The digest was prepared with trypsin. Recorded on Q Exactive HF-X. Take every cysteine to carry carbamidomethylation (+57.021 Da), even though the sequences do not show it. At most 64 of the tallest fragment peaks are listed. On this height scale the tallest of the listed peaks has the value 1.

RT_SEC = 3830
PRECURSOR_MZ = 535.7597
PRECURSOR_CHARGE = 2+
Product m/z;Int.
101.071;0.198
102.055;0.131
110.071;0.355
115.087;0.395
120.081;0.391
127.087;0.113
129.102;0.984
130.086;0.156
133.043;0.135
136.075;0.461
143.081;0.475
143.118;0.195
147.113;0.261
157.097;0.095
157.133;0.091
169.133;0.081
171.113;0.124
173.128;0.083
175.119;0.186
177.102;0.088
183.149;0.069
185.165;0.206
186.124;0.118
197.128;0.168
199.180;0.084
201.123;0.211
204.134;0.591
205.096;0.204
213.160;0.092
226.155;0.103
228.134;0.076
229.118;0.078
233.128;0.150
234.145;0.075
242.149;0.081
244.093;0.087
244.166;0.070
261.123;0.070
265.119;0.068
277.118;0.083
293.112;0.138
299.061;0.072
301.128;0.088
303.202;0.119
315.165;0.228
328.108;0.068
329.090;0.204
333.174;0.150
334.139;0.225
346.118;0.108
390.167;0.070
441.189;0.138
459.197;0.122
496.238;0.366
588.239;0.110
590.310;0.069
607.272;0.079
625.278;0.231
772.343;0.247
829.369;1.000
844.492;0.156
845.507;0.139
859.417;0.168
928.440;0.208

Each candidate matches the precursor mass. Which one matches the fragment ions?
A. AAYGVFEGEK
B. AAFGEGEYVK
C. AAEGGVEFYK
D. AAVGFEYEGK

AAVGFEYEGK, choice D.

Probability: 99%
Fragment assignments:
ion	m/z
y(1)+ +K	147.113
y(2)+ +G	204.134
y(3)+ +E	333.174
y(4)+ +Y	496.238
y(5)+ +E	625.278
y(6)+ +F	772.343
y(7)+ +G	829.369
y(8)+ +V	928.440
b(2)+ +AA	143.081
b(3)+ +V	242.149
y(1)-H2O+	129.102
y(1)-NH3+	130.086
y(2)-H2O+	186.124
y(3)-H2O+	315.165
y(5)-H2O+	607.272
a(2)+	115.087
internal AV-CO	143.118
internal VG	157.097
internal AV	171.113
internal GF-CO	177.102
internal GF	205.096
internal AVG	228.134
internal EY-CO	265.119
internal FE	277.118
internal EY	293.112
internal GFE	334.139
imm(E)	102.055
imm(F)	120.081
imm(Y)	136.075